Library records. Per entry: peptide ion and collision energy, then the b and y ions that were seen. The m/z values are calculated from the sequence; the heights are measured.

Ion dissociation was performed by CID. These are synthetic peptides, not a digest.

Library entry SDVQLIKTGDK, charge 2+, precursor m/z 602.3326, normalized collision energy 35
(203.066 1%) b2, (262.140 3%) y2, (274.656 2%) y5^2, (302.135 7%) b3, (319.161 7%) y3, (420.209 18%) y4
(430.193 10%) b4, (443.256 13%) b8^2, (451.769 8%) y8^2, (471.766 9%) b9^2, (501.303 100%) y9^2, (529.280 6%) b10^2
(543.277 22%) b5, (548.304 41%) y5, (558.817 41%) y10^2, (656.361 11%) b6, (661.388 37%) y6, (774.472 44%) y7
(784.456 3%) b7, (885.504 13%) b8, (902.531 21%) y8, (942.525 9%) b9, (1001.599 4%) y9, (1057.552 11%) b10

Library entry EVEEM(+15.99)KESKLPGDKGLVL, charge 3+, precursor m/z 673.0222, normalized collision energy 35
(229.118 2%) b2, (231.170 2%) y2, (399.740 21%) y8^2, (401.276 1%) y4, (456.282 10%) y9^2, (487.203 5%) b4
(529.371 3%) y5, (553.755 7%) b9^2, (563.845 16%) y11^2, (610.297 35%) b10^2, (628.366 4%) y12^2, (634.239 2%) b5
(644.398 2%) y6, (658.824 4%) b11^2, (692.414 2%) y13^2, (701.419 6%) y7, (744.848 5%) b13^2, (765.932 7%) y14^2
(798.472 100%) y8, (808.895 4%) b14^2, (830.453 8%) y15^2, (891.376 6%) b7, (893.948 13%) b16^2, (894.974 13%) y16^2
(911.556 12%) y9, (943.482 19%) b17^2, (944.508 4%) y17^2, (978.408 1%) b8, (1106.503 4%) b9, (1219.588 3%) b10

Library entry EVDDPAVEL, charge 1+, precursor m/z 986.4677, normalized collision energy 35
(459.172 2%) b4, (528.303 20%) y5, (627.262 17%) b6, (643.330 3%) y6, (726.330 100%) b7, (758.357 2%) y7
(855.373 82%) b8

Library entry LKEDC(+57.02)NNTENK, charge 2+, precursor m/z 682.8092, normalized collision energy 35
(242.186 16%) b2, (261.156 11%) y2, (303.148 2%) y5^2, (371.229 10%) b3, (390.198 6%) y3, (486.256 18%) b4
(491.246 13%) y4, (552.735 1%) b9^2, (605.289 3%) y5, (609.756 3%) b10^2, (626.267 70%) y10^2, (646.286 17%) b5
(719.332 7%) y6, (760.329 6%) b6, (874.372 3%) b7, (879.362 53%) y7, (975.420 7%) b8, (994.389 38%) y8
(1104.463 38%) b9, (1123.432 100%) y9, (1218.505 12%) b10

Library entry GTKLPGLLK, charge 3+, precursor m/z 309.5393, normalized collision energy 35
(130.602 6%) y2^2, (147.113 6%) y1, (159.076 14%) b2, (187.144 9%) y3^2, (249.158 14%) b5^2, (260.197 31%) y2
(264.181 49%) y5^2, (277.668 9%) b6^2, (287.171 3%) b3, (320.723 11%) y6^2, (334.211 11%) b7^2, (373.281 20%) y3
(384.771 100%) y7^2, (390.753 9%) b8^2, (400.255 29%) b4, (430.302 40%) y4, (435.295 6%) y8^2, (527.355 9%) y5
(554.330 9%) b6

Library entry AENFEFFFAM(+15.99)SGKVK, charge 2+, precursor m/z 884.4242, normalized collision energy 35
(315.130 7%) b3, (374.276 12%) y3, (431.298 9%) y4, (442.239 3%) y8^2, (462.198 13%) b4, (515.773 2%) y9^2
(518.330 24%) y5, (589.307 11%) y10^2, (591.241 17%) b5, (653.829 7%) y11^2, (665.365 28%) y6, (727.363 46%) y12^2
(736.402 69%) y7, (738.309 21%) b6, (761.837 19%) b13^2, (784.384 90%) y13^2, (811.371 26%) b14^2, (848.906 50%) y14^2
(1030.539 100%) y9, (1032.446 27%) b8, (1103.483 10%) b9, (1177.607 94%) y10, (1250.519 13%) b10, (1306.650 46%) y11
(1337.551 3%) b11, (1394.572 3%) b12, (1453.718 9%) y12, (1522.667 11%) b13, (1567.761 3%) y13, (1621.736 27%) b14

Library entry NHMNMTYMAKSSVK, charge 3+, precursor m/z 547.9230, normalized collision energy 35
(246.181 4%) y2, (252.109 19%) b2, (274.674 1%) y5^2, (310.192 4%) y6^2, (333.213 5%) y3, (365.144 4%) b6^2
(375.713 10%) y7^2, (383.150 5%) b3, (420.245 15%) y4, (446.676 3%) b7^2, (457.244 23%) y8^2, (497.193 8%) b4
(507.768 8%) y9^2, (512.196 8%) b8^2, (573.288 4%) y10^2, (619.377 32%) y6, (628.233 8%) b5, (630.310 21%) y11^2
(655.278 3%) b11^2, (695.830 100%) y12^2, (698.794 5%) b12^2, (729.281 10%) b6, (748.328 10%) b13^2, (750.418 27%) y7
(764.359 3%) y13^2, (892.344 12%) b7, (913.481 15%) y8, (1014.529 3%) y9, (1023.385 4%) b8, (1094.422 7%) b9

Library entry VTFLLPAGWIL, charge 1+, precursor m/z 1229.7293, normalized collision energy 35
(461.276 2%) b4, (574.360 5%) b5, (656.377 68%) y6, (671.413 3%) b6, (742.450 5%) b7, (769.461 16%) y7
(799.471 8%) b8, (882.545 5%) y8, (985.551 100%) b9, (1029.613 7%) y9, (1098.635 100%) b10, (1130.661 2%) y10